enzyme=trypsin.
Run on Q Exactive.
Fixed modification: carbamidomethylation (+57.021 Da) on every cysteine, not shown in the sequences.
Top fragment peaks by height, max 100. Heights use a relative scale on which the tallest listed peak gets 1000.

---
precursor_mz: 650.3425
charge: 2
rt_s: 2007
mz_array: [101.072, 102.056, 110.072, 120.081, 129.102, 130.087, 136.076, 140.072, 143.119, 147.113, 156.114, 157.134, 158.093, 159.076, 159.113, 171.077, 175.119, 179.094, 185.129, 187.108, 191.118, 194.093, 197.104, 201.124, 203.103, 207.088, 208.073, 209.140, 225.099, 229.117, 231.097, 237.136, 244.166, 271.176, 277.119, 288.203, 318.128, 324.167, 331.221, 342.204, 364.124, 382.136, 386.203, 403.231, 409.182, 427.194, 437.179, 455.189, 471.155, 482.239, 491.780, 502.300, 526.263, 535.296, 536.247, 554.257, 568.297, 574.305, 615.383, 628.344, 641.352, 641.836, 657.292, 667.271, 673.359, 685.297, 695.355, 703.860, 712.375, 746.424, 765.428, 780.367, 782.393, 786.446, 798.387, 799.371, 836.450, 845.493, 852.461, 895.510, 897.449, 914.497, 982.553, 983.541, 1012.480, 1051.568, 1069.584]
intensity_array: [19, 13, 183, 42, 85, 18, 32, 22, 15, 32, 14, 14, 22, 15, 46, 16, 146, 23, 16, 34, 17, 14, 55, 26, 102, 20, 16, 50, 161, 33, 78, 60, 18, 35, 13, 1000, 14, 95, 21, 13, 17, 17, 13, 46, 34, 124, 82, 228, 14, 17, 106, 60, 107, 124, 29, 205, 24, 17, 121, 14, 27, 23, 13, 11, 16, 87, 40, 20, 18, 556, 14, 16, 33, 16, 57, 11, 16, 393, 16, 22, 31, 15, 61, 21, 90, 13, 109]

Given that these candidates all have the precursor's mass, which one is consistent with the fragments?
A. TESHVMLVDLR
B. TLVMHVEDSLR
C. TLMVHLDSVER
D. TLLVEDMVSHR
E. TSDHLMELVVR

TESHVMLVDLR, option A. b and y ions that find a matching peak: 19 for A, 3 for B, 3 for C, 1 for D and 5 for E.

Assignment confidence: very strong
Interpreted peaks: {"y1 +R": 175.119, "y2 +L": 288.203, "y3 +D": 403.231, "y4 +V": 502.300, "y5 +L": 615.383, "y6 +M": 746.424, "y7 +V": 845.493, "y8 +H": 982.553, "y8++": 491.780, "y9 +S": 1069.584, "y9++": 535.296, "b2 +TE": 231.097, "b3 +S": 318.128, "b4 +H": 455.189, "b5 +V": 554.257, "b6 +M": 685.297, "b7 +L": 798.387, "b8 +V": 897.449, "b9 +D": 1012.480, "y1-NH3": 158.093, "y2-NH3": 271.176, "y3-NH3": 386.203, "y9-H2O": 1051.568, "b4-H2O": 437.179, "b5-H2O": 536.247, "b7-H2O": 780.367, "a2": 203.103, "a4": 427.194, "a5": 526.263, "int SH-CO": 197.104, "int DL-CO": 201.124, "int SH-H2O": 207.088, "int HV-CO": 209.140, "int SH": 225.099, "int DL": 229.117, "int HV": 237.136, "int SHV": 324.167, "imm(E)": 102.056, "imm(H)": 110.072}